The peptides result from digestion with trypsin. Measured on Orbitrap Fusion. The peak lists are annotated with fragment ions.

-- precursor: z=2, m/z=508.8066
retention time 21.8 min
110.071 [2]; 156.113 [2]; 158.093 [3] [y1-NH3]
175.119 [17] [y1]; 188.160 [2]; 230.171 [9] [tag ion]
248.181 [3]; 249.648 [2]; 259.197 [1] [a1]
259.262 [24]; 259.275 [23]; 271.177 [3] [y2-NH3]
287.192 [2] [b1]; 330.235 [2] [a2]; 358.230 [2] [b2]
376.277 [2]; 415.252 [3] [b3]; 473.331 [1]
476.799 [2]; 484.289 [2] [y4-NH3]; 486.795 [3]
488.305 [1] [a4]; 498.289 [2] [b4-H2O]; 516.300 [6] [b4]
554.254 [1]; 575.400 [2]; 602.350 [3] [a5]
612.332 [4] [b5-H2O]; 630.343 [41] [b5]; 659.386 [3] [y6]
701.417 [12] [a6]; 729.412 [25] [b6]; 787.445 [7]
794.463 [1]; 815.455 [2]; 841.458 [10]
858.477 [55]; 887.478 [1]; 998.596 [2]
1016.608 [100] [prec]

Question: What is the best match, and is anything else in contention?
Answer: {"[TMT6plex]-GAGTNVIR": "99%"}

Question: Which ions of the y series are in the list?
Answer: y1 and y6.

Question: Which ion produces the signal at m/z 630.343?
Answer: Peak m/z 630.343 -> b5: the first 5 residues (GAGTN), charge 1+.

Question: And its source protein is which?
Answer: UDP-N-acetylglucosamine 1-carboxyvinyltransferase 2 (murAB, P19670), residues 207 to 214.